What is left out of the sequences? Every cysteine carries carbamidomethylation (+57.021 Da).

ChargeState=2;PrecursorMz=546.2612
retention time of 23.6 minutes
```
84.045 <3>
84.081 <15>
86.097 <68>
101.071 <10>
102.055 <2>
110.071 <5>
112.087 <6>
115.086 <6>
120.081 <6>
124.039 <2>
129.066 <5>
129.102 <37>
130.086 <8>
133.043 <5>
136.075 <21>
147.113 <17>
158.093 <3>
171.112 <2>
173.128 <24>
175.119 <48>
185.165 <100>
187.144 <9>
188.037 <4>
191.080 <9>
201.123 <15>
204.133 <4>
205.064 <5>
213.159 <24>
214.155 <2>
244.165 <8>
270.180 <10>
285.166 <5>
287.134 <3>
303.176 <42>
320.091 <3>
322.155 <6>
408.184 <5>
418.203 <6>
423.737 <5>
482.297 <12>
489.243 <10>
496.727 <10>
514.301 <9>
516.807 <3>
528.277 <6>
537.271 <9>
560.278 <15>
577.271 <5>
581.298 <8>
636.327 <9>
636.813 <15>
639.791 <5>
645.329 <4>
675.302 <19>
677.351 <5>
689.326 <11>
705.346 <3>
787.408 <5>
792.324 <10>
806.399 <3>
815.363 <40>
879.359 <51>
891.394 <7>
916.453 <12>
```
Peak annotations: {"y1 +R": 175.119, "y2 +Q": 303.176, "y3 +D": 418.203, "y4 +A": 489.243, "y5 +A": 560.278, "y6 +D": 675.302, "y8 +GM[+15.9949]": 879.359, "y9 2+ +I": 496.727, "b2 +VI": 213.159, "b3 +G": 270.180, "y1-NH3": 158.093, "y8-CH4SO": 815.363, "a2": 185.165, "internal-IG": 171.112, "internal-GM[+15.9949]": 205.064, "internal-GM[+15.9949]D": 320.091, "Q-NH3 immonium": 84.045, "L/I immonium": 86.097, "Q immonium": 101.071, "R-NH3 immonium": 112.087}
Putative peptide: VIGM[+15.9949]DAADQR
Confidence: 99%
Next best: none
Theoretical neutral mass: 1090.5077 Da
Error: +0.1 ppm
Bond coverage: 9 of 9
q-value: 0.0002
Measured neutral mass: 1090.508 Da
Residues the ladder does not order: none
Probably mixed in: AGREYPLER/2 at m/z 545.79, with b2 129.066, b3 285.166, y4 514.301, b5 577.271, b7 787.408, y6 806.399, b8 916.453

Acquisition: Protease used: trypsin.